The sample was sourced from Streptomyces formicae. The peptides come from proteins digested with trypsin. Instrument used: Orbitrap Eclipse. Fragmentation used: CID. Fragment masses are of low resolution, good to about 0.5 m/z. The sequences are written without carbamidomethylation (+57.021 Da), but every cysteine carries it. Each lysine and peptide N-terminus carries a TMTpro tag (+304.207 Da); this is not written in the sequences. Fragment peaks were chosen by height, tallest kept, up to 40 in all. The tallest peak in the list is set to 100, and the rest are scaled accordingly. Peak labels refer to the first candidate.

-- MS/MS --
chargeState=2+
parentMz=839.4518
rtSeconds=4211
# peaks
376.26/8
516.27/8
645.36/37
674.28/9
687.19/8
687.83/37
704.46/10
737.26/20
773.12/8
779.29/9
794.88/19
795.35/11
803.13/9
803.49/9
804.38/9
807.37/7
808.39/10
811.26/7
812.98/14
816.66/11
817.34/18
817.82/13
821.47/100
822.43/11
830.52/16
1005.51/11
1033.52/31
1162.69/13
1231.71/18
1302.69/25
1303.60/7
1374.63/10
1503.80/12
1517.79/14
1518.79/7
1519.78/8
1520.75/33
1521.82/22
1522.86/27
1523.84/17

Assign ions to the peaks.
516.27 [y4], 645.36 [y5], 1231.71 [y11], 1302.69 [y12], 376.26 [b1], 704.46 [b5], 817.34 [b6], 1033.52 [b8], 1162.69 [b9], 1374.63 [b11], 1503.80 [b12], 1005.51 [a8], 830.52 [prec-H2O(2+)], 1303.60 [y12 isotope]

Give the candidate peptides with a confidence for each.
AAGAELTDELVER (confident)

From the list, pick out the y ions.
y4, y5, y11 and y12.

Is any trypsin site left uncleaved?
It has none.

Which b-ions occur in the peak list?
b1, b5, b6, b8, b9, b11 and b12.

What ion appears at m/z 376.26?
Ion: b1. m/z: 376.26. Corresponds to the first residue (A), charge 1+.